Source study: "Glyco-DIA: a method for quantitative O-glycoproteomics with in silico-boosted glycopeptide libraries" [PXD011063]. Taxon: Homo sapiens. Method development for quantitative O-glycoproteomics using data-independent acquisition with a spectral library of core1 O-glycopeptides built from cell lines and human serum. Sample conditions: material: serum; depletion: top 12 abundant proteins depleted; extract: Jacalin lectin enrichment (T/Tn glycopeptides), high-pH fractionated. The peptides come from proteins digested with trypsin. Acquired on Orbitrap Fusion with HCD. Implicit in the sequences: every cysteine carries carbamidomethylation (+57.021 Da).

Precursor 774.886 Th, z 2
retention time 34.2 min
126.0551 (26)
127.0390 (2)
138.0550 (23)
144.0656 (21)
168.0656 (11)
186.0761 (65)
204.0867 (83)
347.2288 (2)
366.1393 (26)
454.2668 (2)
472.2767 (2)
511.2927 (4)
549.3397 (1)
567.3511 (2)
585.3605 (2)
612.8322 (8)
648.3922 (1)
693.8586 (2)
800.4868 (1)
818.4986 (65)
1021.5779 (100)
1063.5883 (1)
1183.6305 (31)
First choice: VATTVISK with O-linked sugar of composition HexNAc2Hex2 (+730.264 Da); the site is not settled, probability 0.90
Annotation:
ion	m/z
y3	347.2288
y6	648.3922
b5	472.2767
b6	585.3605
b5-H2O	454.2668
b6-H2O	567.3511
ox HexNAc fragment	138.0550
ox HexNAc fragment	144.0656
ox HexNAc-2H2O	168.0656
ox HexNAc-H2O	186.0761
ox HexNAc	204.0867
ox HexHexNAc	366.1393
Y1++	511.2927
Y0	818.4986
Y1	1021.5779